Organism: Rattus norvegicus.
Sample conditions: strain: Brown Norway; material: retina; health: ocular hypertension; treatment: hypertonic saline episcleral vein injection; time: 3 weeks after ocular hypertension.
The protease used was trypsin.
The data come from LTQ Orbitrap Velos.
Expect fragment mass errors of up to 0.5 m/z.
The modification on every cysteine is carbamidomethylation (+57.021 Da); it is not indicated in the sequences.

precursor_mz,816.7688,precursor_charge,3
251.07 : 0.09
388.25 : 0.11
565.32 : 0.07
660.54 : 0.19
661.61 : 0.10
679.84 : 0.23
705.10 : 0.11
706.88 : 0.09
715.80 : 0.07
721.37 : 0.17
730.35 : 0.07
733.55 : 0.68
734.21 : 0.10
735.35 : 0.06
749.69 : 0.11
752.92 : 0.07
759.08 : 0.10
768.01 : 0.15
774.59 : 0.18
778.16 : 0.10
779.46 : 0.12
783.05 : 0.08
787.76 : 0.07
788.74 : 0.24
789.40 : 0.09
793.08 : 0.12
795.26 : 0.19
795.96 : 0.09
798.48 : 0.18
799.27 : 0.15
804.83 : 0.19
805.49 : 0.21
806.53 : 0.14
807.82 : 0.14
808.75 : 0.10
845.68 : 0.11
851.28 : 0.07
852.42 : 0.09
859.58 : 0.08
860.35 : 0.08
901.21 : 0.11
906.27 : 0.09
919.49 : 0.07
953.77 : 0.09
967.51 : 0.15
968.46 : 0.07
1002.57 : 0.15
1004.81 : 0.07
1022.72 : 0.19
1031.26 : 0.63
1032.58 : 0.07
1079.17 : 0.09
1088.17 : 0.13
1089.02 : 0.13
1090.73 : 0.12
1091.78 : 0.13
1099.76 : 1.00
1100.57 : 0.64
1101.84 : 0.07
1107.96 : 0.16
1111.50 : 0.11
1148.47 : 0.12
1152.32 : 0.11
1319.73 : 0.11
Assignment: IHHGAIEDKQPEAYLTAADLKK [almost certain, 99%]
Formula: C109H174N30O34
Calculated monoisotopic mass: 2447.2809 Da
Precursor mass error: +1.5 ppm
Bonds covered: 7 of 21
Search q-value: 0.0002
Species: Rattus norvegicus
Measured neutral mass: 2447.285 Da
Peak identities:
859.58	y8
1319.73	y12
660.54	y12 2+
788.74	y14 2+ +KQ
967.51	y17 2+ +IED
1002.57	y18 2+ +A
1099.76	y20 2+ +HG
733.55	y20 3+
251.07	b2 +IH
565.32	b10 2+
795.26	b14 2+
852.42	b15 2+ +L
1090.73	y20-H2O 2+
1111.50	b10-H2O
705.10	b13-H2O 2+
730.35	a7
388.25	y3 or b3
779.46	y21 3+ or y14-H2O 2+
1031.26	y19 2+ or b19 2+